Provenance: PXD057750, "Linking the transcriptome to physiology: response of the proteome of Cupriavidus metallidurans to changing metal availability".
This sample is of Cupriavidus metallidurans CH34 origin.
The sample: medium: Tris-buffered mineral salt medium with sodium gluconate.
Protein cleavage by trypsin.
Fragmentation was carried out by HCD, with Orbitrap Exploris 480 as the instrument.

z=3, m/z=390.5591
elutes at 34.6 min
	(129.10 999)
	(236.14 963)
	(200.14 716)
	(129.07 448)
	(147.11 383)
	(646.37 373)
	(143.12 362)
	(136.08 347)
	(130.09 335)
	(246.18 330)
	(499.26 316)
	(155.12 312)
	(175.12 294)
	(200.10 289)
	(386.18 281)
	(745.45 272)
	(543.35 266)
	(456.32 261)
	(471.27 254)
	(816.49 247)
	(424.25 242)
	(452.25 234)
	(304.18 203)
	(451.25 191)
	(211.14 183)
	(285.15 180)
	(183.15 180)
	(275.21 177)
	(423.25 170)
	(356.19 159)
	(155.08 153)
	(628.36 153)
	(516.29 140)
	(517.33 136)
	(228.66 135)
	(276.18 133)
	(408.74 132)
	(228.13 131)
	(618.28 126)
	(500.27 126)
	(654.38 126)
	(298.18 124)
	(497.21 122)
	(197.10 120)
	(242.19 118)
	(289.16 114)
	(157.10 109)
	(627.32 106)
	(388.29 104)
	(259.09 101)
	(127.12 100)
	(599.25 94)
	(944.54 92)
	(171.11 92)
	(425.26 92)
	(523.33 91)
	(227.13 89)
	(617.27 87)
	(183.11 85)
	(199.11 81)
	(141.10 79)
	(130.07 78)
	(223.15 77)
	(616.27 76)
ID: GRDGLQSPIVK - 99%
Mods: none
Chemical formula: C50H88N16O16
Calculated monoisotopic mass: 1168.6564 Da
Precursor mass error: -0.8 ppm
Cleavages seen: 6 of 10
From protein: Aspartate--tRNA(Asp/Asn) ligase (aspS, Q1LRG2)
Protein positions: 365-375
Residues whose order the peaks leave open: G1-G4, P8-I9
Peak labels: 129.10 [y1-18]; 147.11 [y1]; 130.09 [y1-17]; 246.18 [y2]; 499.26 [b5]; 386.18 [b4]; 543.35 [y5]; 456.32 [y4]; 471.27 [a5]; 228.66 [y4^2]; 654.38 [y6-17]; 197.10 [b2-17]; 627.32 [b6]